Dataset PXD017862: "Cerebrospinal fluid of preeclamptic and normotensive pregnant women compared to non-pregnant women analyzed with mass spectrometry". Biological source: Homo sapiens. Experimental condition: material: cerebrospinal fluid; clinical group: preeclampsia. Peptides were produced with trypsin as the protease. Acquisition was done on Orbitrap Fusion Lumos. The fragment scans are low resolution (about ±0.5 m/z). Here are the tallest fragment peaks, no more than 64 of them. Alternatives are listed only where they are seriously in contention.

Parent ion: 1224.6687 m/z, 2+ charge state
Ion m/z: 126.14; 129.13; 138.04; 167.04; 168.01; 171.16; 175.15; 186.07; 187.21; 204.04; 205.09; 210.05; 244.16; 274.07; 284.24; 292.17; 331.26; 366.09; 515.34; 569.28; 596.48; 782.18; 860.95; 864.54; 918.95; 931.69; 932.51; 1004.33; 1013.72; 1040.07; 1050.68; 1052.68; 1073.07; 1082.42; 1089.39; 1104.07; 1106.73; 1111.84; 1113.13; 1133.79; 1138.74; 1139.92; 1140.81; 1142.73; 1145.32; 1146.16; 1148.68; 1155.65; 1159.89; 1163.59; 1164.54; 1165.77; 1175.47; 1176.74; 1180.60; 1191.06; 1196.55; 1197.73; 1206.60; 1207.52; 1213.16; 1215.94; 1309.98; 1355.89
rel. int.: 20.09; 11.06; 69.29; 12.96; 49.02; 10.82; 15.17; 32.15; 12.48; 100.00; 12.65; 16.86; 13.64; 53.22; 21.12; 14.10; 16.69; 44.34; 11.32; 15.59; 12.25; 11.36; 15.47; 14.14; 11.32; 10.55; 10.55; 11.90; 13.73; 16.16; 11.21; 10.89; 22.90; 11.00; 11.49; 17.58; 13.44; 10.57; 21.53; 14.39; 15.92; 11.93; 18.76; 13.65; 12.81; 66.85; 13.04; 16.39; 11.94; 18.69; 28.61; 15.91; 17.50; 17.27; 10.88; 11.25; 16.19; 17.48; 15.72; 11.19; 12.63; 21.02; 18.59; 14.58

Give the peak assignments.
1215.94 precursor-H2O 2+ | 1163.59 b12-NH3 | 1104.07 y20 2+ | 331.26 y3 | 1155.65 y10 | 1138.74 y10-NH3 | 860.95 y15 2+ | 1355.89 y12 | 864.54 y8 | 244.16 y2 | 596.48 b7-NH3 or y6-H2O | 1139.92 y10-NH3 iso1 | 515.34 y5 | 129.13 y1-H2O | 1180.60 b12 | 171.16 b2

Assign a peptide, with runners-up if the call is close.
- GLASANVDFAFSLYKHLVALSPK (almost certain, 99%)

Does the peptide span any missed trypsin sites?
No cut occurred after K15, so the count is 1.

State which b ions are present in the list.
b2 and b12.

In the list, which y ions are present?
y2, y3, y5, y8, y10, y12, y15 and y20.